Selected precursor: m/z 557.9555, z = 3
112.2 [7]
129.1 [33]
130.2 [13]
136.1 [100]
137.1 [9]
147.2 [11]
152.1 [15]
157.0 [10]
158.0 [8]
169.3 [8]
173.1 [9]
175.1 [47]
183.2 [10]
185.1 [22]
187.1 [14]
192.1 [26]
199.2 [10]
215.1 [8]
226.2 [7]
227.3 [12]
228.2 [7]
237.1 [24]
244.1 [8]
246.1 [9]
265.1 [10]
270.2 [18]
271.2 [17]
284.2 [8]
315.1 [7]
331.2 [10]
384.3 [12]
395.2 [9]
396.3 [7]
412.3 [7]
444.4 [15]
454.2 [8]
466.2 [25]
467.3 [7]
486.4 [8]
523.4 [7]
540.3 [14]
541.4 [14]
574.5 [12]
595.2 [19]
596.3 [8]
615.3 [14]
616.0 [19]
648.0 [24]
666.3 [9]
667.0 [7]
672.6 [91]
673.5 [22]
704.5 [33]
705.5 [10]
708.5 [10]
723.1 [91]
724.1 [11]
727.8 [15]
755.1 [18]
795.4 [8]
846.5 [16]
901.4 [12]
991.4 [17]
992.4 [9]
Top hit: YTIM[+15.9949]RPVSIEAGYR
Reliability: 99%
PTMs: oxidation on M4
Chemical formula: C74H118N20O22S
Precursor error: -0.2 ppm
Backbone bonds with an ion: 11 of 13
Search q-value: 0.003
Observed mass: 1670.845 Da
Annotated peaks: 136.1 -> imm Y; 157.0 -> y1-H2O+; 175.1 -> y1+; 237.1 -> a2+; 265.1 -> b2+; 395.2 -> y3+; 466.2 -> y4+; 467.3 -> y4+ iso1; 574.5 -> y10++; 595.2 -> y5+; 596.3 -> y5+ iso1; 648.0 -> y11++; 704.5 -> y12++; 708.5 -> y6+; 755.1 -> y13++; 795.4 -> y7+; 991.4 -> y9+; 992.4 -> y9+ iso1

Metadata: Source species: Escherichia coli. Proteins were proteolysed with trypsin. Acquisition: HCD on Orbitrap Fusion Lumos. Expect fragment mass errors of up to 0.5 m/z.